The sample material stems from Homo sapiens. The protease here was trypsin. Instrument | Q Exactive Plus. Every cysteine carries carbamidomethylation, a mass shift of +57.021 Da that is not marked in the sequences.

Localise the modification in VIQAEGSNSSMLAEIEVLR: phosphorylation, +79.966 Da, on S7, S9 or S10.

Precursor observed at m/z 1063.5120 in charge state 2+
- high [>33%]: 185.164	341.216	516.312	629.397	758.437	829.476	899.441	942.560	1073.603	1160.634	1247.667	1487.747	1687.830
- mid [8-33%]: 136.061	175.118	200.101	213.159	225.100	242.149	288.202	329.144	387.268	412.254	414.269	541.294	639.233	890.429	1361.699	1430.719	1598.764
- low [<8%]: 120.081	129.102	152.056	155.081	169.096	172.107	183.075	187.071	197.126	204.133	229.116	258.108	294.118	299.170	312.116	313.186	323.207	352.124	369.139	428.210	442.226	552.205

The modified residue is S7: VIQAEGS[Phospho]NSSMLAEIEVLR. Ion evidence (y11+ at 1247.667 and y12+ at 1361.699) fits S7, not S9. y10+ at 1160.634, y11+ at 1247.667 and y12+ at 1361.699: consistent with S7, not with S10.

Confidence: high, 99%
Labelled peaks: 172.107 [int QA-CO], 175.118 [y1+], 185.164 [a2+], 187.071 [int EG], 200.101 [int QA], 213.159 [b2+], 229.116 [int EV], 242.149 [int IQ], 258.108 [int AEG], 288.202 [y2+], 313.186 [int IQA], 323.207 [b3-H2O+], 329.144 [int QAE], 341.216 [b3+], 387.268 [y3+], 412.254 [b4+], 442.226 [int IQAE], 516.312 [y4+], 541.294 [b5+], 629.397 [y5+], 758.437 [y6+], 829.476 [y7+], 942.560 [y8+], 1073.603 [y9+], 1160.634 [y10+], 1247.667 [y11+], 1361.699 [y12+], 1430.719 [y13-H3PO4+], 1487.747 [y14-H3PO4+], 1687.830 [y16-H3PO4+]